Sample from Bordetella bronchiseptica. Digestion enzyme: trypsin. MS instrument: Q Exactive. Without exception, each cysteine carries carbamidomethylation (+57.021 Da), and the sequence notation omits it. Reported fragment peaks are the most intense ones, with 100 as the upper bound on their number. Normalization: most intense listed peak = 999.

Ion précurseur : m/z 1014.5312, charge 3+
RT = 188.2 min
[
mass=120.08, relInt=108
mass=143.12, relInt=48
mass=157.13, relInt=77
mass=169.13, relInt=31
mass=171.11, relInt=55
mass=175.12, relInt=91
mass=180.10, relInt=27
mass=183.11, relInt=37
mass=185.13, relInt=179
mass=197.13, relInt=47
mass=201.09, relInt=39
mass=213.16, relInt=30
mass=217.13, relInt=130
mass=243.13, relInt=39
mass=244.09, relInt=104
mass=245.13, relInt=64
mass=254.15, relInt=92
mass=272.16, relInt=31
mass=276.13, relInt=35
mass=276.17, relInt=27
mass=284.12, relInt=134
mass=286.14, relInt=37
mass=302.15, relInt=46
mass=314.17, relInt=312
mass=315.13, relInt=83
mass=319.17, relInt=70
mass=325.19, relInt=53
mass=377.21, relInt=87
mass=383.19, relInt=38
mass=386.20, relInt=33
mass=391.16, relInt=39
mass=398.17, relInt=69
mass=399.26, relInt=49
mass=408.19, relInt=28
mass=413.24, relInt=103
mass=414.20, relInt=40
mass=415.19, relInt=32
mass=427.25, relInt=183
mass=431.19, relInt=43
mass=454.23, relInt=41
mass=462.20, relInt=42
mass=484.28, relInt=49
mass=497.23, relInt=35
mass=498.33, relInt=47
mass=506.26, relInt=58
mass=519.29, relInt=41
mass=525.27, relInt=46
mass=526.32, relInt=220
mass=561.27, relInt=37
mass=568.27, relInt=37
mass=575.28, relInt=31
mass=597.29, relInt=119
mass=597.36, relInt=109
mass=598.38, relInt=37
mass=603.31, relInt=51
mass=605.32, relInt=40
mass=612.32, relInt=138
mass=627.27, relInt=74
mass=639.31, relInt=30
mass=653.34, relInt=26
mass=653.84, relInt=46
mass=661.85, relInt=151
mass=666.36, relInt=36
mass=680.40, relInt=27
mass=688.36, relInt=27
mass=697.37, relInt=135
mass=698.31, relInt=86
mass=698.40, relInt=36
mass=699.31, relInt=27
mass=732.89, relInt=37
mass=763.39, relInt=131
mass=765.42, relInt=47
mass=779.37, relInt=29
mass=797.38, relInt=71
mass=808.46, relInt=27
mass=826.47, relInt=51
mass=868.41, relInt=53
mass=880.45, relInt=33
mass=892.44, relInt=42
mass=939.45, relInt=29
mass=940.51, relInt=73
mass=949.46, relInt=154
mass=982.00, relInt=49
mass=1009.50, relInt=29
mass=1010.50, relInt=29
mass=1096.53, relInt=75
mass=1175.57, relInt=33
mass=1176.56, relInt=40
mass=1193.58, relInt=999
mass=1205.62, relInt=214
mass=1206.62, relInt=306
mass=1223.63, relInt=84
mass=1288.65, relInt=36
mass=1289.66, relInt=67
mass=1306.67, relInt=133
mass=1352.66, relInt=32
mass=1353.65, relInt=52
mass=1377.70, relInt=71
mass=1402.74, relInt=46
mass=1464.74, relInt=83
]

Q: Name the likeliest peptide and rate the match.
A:
1. LAELVATQNPADVAALSALPFGEGTVETTR (near certain, 99%)

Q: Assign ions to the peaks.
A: [(120.08, "F immonium"), (143.12, "int VA-CO"), (157.13, "a2"), (171.11, "int VA"), (175.12, "y1"), (185.13, "b2"), (201.09, "int AE"), (213.16, "int LV"), (217.13, "int PF-CO"), (243.13, "int EL"), (244.09, "int GEG"), (245.13, "int PF"), (254.15, "int VAT-H2O"), (272.16, "int VAT"), (276.17, "y2"), (284.12, "int PAD"), (286.14, "int ADV"), (302.15, "int PFG"), (314.17, "b3"), (377.21, "y3"), (383.19, "int PADV"), (391.16, "int FGEG"), (398.17, "int NPAD"), (399.26, "a4"), (413.24, "int AELV"), (415.19, "int ATQN"), (427.25, "b4"), (431.19, "int PFGE"), (454.23, "int PADVA"), (498.33, "a5"), (506.26, "y4"), (525.27, "int PADVAA"), (526.32, "b5"), (597.29, "y11²⁺"), (597.36, "b6"), (605.32, "y5"), (653.84, "y12²⁺"), (680.40, "b7-H2O"), (688.36, "y6-H2O"), (698.40, "b7"), (763.39, "y7"), (808.46, "b8-H2O"), (826.47, "b8"), (892.44, "y8"), (940.51, "b9"), (949.46, "y9"), (1096.53, "y10"), (1175.57, "y11-H2O"), (1176.56, "y11-NH3"), (1193.58, "y11"), (1205.62, "b12-H2O"), (1206.62, "b12-H2O iso1"), (1223.63, "b12"), (1288.65, "y12-H2O"), (1306.67, "y12"), (1377.70, "y13"), (1464.74, "y14")]

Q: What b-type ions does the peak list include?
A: b2, b3, b4, b5, b6, b7, b8, b9 and b12.

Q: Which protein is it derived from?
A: Elongation factor Ts (tsf, Q7WJ93), residues 98 to 127.